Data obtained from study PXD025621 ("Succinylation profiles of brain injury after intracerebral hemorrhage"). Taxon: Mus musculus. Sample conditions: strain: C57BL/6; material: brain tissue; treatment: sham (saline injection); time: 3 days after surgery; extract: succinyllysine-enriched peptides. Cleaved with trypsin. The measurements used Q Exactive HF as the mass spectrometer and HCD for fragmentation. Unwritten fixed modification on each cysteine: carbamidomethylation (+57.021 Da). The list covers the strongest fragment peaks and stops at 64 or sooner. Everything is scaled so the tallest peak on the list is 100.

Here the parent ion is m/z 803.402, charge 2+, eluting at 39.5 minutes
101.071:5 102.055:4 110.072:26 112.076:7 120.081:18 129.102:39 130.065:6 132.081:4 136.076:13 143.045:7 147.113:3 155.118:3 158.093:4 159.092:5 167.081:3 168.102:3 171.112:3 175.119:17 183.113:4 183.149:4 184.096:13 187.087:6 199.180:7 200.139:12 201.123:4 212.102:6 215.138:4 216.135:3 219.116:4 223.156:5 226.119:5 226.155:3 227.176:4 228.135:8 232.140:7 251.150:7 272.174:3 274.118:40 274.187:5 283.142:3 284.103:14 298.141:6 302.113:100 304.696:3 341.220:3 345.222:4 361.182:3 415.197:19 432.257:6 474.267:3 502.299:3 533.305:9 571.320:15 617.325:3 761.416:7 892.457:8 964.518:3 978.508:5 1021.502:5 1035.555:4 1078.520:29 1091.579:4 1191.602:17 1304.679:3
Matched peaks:
  302.113 b2
  274.118 a2
  1078.520 y9
  415.197 b3
  175.119 y1
  1191.602 y10
  284.103 b2-H2O
  533.305 y5
  892.457 y7
  199.180 IL-CO internal
  761.416 y6
  432.257 y4
  159.092 immonium W
  1021.502 y8
  158.093 y1-NH3
  227.176 IL internal
  102.055 immonium E
  345.222 y3
  171.112 LG internal
  1304.679 y11
Possible identities: {"DWILGEMK[Succinyl]TSGLR": "90%"}
Elemental formula: C70H112N18O23S; Calculated monoisotopic mass: 1604.7868 Da; Matched intensity: 50%; Taxon: Mus musculus; Order not shown by the fragments: D1-W2, G11-L12